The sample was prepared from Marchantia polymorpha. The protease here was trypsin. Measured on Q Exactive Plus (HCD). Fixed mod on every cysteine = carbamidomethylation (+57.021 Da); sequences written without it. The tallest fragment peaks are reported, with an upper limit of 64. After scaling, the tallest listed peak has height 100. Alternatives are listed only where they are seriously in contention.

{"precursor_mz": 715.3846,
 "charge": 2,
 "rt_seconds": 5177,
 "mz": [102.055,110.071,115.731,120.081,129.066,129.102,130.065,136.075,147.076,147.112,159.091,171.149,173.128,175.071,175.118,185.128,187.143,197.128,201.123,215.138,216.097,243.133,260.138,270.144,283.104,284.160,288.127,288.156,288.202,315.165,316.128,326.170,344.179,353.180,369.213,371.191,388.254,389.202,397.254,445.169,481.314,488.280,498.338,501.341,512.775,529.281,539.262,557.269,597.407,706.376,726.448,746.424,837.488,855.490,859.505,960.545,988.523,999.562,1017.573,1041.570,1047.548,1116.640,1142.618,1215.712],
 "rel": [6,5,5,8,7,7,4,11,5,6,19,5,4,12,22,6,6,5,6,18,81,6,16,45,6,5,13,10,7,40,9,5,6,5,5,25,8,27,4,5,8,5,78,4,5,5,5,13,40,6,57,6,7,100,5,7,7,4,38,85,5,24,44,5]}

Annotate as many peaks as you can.
855.490 is y7 | 1041.570 is y8 | 498.338 is y4 | 726.448 is y6 | 270.144 is b3-H2O | 1142.618 is y9 | 597.407 is y5 | 389.202 is b4 | 371.191 is b4-H2O | 175.118 is y1 | 159.091 is imm W | 215.138 is int. LT | 557.269 is b5-H2O | 175.071 is b2 | 288.156 is b3 | 316.128 is int. WE | 481.314 is y4-NH3 | 837.488 is y7-H2O | 288.202 is y2 | 102.055 is imm E | 201.123 is int. SL | 706.376 is precursor-H2O^2+ | 187.143 is int. LT-CO | 197.128 is int. VP | 445.169 is int. WEE | 512.775 is y8-NH3^2+ | 147.076 is a2 | 326.170 is int. EVP | 173.128 is int. SL-CO

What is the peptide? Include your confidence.
SSLTWEEVPILR - 99%

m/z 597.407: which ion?
m/z 597.407, ion y5, the last 5 residues (VPILR), charge 1+.